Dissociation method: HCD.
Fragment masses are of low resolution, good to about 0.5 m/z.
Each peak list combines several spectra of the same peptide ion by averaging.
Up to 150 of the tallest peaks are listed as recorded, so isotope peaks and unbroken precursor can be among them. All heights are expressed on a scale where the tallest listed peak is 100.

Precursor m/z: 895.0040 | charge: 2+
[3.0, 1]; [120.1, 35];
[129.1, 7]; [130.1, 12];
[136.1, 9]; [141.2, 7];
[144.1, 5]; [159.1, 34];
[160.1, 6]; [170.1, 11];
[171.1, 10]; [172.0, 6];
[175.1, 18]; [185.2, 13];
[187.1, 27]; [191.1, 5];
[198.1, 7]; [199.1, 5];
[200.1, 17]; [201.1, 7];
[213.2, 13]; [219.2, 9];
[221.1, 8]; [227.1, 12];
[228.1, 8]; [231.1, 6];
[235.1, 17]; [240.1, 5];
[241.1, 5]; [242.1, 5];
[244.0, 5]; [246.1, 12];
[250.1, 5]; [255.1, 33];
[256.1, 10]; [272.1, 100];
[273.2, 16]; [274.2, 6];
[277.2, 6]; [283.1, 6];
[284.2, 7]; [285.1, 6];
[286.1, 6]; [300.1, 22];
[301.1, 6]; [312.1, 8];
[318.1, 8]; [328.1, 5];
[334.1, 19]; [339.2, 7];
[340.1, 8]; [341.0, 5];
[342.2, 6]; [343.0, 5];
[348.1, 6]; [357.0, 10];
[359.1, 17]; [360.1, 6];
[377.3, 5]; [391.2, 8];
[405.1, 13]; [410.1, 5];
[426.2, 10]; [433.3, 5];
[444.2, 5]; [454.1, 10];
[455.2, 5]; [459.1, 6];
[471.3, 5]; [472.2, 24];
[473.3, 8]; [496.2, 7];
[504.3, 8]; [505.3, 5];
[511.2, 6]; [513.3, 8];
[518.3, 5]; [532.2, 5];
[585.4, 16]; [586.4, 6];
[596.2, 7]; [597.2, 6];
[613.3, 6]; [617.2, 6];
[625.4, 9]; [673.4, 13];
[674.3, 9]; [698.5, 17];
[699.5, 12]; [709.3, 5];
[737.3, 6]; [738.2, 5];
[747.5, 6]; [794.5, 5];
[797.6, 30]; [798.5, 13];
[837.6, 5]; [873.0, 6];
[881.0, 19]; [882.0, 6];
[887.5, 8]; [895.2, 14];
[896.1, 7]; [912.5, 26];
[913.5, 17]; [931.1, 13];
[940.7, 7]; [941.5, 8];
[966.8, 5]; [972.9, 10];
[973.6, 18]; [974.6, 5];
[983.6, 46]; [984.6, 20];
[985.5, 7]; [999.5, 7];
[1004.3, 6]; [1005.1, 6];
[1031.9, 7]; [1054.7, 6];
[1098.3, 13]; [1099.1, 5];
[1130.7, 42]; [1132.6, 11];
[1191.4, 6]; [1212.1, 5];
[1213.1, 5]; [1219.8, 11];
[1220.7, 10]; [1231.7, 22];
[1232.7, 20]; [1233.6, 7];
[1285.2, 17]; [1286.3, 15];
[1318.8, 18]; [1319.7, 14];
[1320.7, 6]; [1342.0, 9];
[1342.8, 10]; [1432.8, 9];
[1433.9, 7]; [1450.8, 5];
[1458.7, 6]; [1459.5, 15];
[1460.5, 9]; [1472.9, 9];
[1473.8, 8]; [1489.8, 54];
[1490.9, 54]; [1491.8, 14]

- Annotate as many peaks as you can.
    175.1 y1 +R
  246.1 y2 +A
  359.1 y3 +L
  472.2 y4 +I
  585.4 y5 +I
  698.5 y6 +L
  797.6 y7 +V
  912.5 y8 +D
  983.6 y9 +A
  1130.7 y10 +F
  1231.7 y11 +T
  1318.8 y12 +S
  1432.8 y13 +N
  1489.8 y14 +G
  300.1 b2 +WI
  357.0 b3 +G
  471.3 b4 +N
  342.2 y3-NH3
  339.2 b3-H2O
  454.1 b4-NH3
  272.1 a2
  120.1 Imm-F
  473.3 y4 M+1
  586.4 y5 M+1
  798.5 y7 M+1
  913.5 y8 M+1
  984.6 y9 M+1
  1232.7 y11 M+1
  1319.7 y12 M+1
  1433.9 y13 M+1
  1490.9 y14 M+1

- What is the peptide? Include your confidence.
  WIGNSTFADVLIILAR - confident

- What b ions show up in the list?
  b2, b3 and b4.

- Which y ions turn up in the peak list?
  y1, y2, y3, y4, y5, y6, y7, y8, y9, y10, y11, y12, y13 and y14.

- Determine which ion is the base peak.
  m/z 272.1 is due to a2, that is, the first 2 residues (WI), charge 1+, minus CO.